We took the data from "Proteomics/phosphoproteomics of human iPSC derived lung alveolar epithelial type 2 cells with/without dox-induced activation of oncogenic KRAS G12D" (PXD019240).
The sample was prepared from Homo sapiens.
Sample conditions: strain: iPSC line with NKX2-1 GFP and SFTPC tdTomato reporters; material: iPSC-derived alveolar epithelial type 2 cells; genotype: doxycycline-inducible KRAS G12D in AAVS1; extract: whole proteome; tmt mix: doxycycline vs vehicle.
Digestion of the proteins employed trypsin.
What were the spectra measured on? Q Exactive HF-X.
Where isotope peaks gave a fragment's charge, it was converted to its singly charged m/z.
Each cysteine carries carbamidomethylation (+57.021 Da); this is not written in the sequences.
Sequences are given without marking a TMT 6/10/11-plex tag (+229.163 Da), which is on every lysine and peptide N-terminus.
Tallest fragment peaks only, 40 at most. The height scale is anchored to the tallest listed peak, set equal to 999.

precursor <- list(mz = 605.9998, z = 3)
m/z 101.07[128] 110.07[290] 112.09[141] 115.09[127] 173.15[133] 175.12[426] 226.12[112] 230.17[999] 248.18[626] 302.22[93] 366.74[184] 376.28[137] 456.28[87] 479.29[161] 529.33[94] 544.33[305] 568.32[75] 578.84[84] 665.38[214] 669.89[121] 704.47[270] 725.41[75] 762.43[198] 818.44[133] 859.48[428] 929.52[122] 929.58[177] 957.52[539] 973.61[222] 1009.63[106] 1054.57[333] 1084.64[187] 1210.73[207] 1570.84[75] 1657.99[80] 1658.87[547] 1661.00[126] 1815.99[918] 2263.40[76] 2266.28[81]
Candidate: GLSGPCRPPPPPQAR, probability 99%
Modifications: only the fixed ones; Elemental formula: C76[13C]4H131N24[15N]O21S; Monoisotopic mass: 1814.9777 Da; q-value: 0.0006; Protein match: Serine/threonine-protein kinase 17A (STK17A, Q9UEE5); Residues: 26-40; Protein's organism: Homo sapiens; Measured neutral mass: 1814.978 Da; Residues the ladder does not order: G1-G4, P5-R7, P11-Q13
Ion assignments: y1 +R (175.12); y5 (568.32); y6 +P (665.38); y7 +P (762.43); y8 +P (859.48); b4 (544.33); b7 +PCR (957.52); b8 +P (1054.57); b13 (1570.84); a7 (929.52); prec (1815.99); imm Q (101.07); imm R-NH3 (112.09); cleaved tag (230.17)